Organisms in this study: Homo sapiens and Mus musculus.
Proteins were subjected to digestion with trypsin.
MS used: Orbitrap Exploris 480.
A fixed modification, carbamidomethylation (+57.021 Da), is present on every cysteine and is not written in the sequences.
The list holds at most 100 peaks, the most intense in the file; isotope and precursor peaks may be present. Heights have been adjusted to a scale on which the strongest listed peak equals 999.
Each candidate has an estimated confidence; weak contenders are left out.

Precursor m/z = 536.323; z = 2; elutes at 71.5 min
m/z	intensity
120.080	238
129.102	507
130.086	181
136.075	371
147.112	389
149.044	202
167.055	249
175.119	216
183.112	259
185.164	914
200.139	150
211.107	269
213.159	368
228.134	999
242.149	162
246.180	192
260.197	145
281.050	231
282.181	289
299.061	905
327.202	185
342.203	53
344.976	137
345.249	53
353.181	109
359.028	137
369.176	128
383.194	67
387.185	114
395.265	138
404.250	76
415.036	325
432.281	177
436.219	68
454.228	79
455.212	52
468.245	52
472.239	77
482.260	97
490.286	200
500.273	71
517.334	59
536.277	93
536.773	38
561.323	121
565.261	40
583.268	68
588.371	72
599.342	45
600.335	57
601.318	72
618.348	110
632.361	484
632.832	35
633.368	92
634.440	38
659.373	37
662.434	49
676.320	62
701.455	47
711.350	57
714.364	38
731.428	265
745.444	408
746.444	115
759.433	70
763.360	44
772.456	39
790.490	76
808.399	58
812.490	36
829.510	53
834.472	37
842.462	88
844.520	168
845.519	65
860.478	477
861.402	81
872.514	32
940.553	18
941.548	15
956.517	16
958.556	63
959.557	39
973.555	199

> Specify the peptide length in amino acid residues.
10 amino acid residues.

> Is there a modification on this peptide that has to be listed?
None.

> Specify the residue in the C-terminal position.
It is lysine (K).

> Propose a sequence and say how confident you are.
LNVIAESVVK, firm, 99%

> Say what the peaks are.
y(1)-H2O at 129.10, y(1)-NH3 at 130.09, y(1) at 147.11, a(2) at 200.14, b(2)-NH3 at 211.11, b(2) at 228.13, y(2) at 246.18, b(3) at 327.20, y(3) at 345.25, AESV internal at 387.19, y(4) at 432.28, y(5) at 561.32, y(6) at 632.36, y(6) isotope at 633.37, y(7) at 745.44, y(7) isotope at 746.44, y(8) at 844.52, y(8) isotope at 845.52, y(9)-H2O at 940.55, y(9) at 958.56, y(9) isotope at 959.56

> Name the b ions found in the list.
b2 and b3.